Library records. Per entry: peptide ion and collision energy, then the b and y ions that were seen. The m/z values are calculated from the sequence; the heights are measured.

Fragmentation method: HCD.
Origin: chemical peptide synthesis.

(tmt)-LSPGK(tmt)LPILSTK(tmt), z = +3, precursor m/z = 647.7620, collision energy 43
• 471.313:100 "b5 2+"
• 887.576:84 "y6"
• 343.254:83 "b1"
• 564.355:81 "y3"
• 430.286:76 "b2"
• 527.855:74 "b6 2+"
• 677.440:61 "y4"
• 376.276:59 "y1"
• 477.323:41 "y2"
• 632.923:29 "b8 2+"
• 756.500:28 "y10 2+"
• 800.016:18 "y11 2+"
• 576.381:13 "b7 2+"
• 790.524:13 "y5"
• 689.465:12 "b9 2+"
• 1000.660:12 "y7"
• 941.618:10 "b5"
• 584.361:8 "b4"
• 783.505:7 "b11 2+"
• 1054.703:6 "b6"
• 679.463:5 "y8 2+"
• 707.974:4 "y9 2+"
• 732.981:4 "b10 2+"

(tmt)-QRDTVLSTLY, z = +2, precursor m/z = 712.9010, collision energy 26
• 622.364:100 "b9 2+"
• 565.822:62 "b8 2+"
• 629.357:16 "b3"
• 1130.637:14 "b8"
• 515.298:13 "b7 2+"
• 295.165:12 "y2"
• 471.782:11 "b6 2+"
• 942.557:10 "b6"
• 1029.589:8 "b7"
• 695.397:7 "y6"
• 182.081:6 "y1"
• 829.473:6 "b5"
• 415.240:4 "b5 2+"
• 1243.721:3 "b9"
• 396.213:2 "y3"
• 483.245:2 "y4"
• 514.330:2 "b2"
• 596.329:2 "y5"
• 730.405:2 "b4"

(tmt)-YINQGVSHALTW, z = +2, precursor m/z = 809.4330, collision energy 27
• 600.322:100 "b9 2+"
• 656.864:76 "b10 2+"
• 564.804:49 "b8 2+"
• 707.388:44 "b11 2+"
• 991.541:30 "b7"
• 904.509:27 "b6"
• 1128.600:8 "b8"
• 805.441:7 "b5"
• 714.357:6 "y6"
• 306.145:5 "y2"
• 627.325:5 "y5"
• 748.419:4 "b4"
• 1199.637:4 "b9"
• 393.234:3 "b1"
• 620.361:3 "b3"
• 506.318:2 "b2"
• 1112.548:2 "y10"
• 1312.721:2 "b10"
• 490.266:1 "y4"
• 870.447:1 "y8"
• 1225.632:1 "y11"

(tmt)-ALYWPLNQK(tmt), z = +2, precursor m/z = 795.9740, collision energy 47
• 301.207:100 "b1"
• 414.291:85 "b2"
• 577.355:36 "b3"
• 376.276:18 "y1"
• 618.377:11 "y3"
• 828.514:10 "y5"
• 504.334:9 "y2"
• 763.434:4 "b4"
• 731.461:3 "y4"

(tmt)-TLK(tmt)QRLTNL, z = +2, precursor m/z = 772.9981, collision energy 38
• 707.451:100 "b8 2+"
• 543.363:83 "b5 2+"
• 331.218:60 "b1"
• 650.429:39 "b7 2+"
• 1214.778:33 "y8"
• 744.436:32 "y6"
• 1101.694:30 "y7"
• 444.302:25 "b2"
• 801.560:20 "b3"
• 607.893:17 "y8 2+"
• 599.905:15 "b6 2+"
• 616.378:8 "y5"
• 465.313:7 "b4 2+"
• 551.351:7 "y7 2+"

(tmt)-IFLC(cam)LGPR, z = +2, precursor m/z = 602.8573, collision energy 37
• 343.254:100 "b1"
• 490.323:68 "b2"
• 763.437:63 "b4"
• 862.460:50 "y7"
• 175.119:41 "y1"
• 933.543:21 "b6"
• 329.193:19 "y3"
• 715.392:18 "y6"
• 272.172:15 "y2"
• 442.277:15 "y4"
• 876.521:15 "b5"
• 602.308:13 "y5"

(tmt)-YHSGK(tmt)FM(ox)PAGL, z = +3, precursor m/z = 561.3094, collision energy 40
• 589.840:100 "b6 2+"
• 516.306:75 "b5 2+"
• 393.234:55 "b1"
• 663.357:39 "b7 2+"
• 530.292:37 "b2"
• 265.650:36 "b2 2+"
• 357.213:27 "y4"
• 309.166:18 "b3 2+"
• 337.677:16 "b4 2+"
• 132.102:12 "y1"
• 189.123:12 "y2"
• 260.160:6 "y3"
• 674.346:3 "b4"
• 775.913:1 "b10 2+"

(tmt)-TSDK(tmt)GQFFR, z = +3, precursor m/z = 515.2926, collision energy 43
• 175.119:100 "y1"
• 538.311:77 "b6 2+"
• 533.277:50 "b3"
• 506.301:40 "y6 2+"
• 474.282:35 "b5 2+"
• 445.771:22 "b4 2+"
• 331.218:15 "b1"
• 685.379:15 "b8 2+"
• 654.336:14 "y5"
• 611.845:13 "b7 2+"
• 322.187:12 "y2"
• 469.256:10 "y3"
• 418.250:9 "b2"
• 607.330:9 "y8 2+"
• 563.814:5 "y7 2+"
• 597.314:5 "y4"

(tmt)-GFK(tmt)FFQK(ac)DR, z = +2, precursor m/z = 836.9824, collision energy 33
• 175.119:100 "y1"
• 749.927:45 "b8 2+"
• 1498.846:31 "b8"
• 287.192:11 "b1"
• 791.518:11 "b3"
• 882.447:10 "y6"
• 692.413:9 "b7 2+"
• 735.378:8 "y5"
• 434.260:7 "b2"
• 588.310:7 "y4"
• 938.586:7 "b4"
• 607.360:6 "b6 2+"
• 290.146:5 "y2"
• 543.331:5 "b5 2+"
• 1213.713:5 "b6"
• 460.251:4 "y3"
• 469.797:4 "b4 2+"
• 693.890:4 "y8 2+"
• 1085.655:4 "b5"
• 1239.705:4 "y7"
• 620.356:3 "y7 2+"
• 1386.773:3 "y8"
• 1383.819:2 "b7"

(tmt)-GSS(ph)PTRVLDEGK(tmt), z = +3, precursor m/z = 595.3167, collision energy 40
• 562.340:100 "y3"
• 622.364:94 "y9 2+"
• 376.276:71 "y1"
• 433.297:54 "y2"
• 677.367:54 "y4"
• 790.451:39 "y5"
• 287.192:27 "b1"
• 889.519:18 "y6"
• 374.224:17 "b2"
• 523.314:15 "y7 2+"
• 448.215:6 "b6 2+"
• 573.838:5 "y8 2+"

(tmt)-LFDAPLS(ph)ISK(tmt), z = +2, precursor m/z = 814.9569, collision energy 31
• 605.350:100 "b3"
• 676.387:35 "b4"
• 343.254:33 "b1"
• 376.276:24 "y1"
• 463.308:20 "y2"
• 490.323:14 "b2"
• 576.392:12 "y3"
• 773.440:5 "b5"
• 886.524:4 "b6"
• 1024.564:3 "y7"
• 953.527:2 "y6"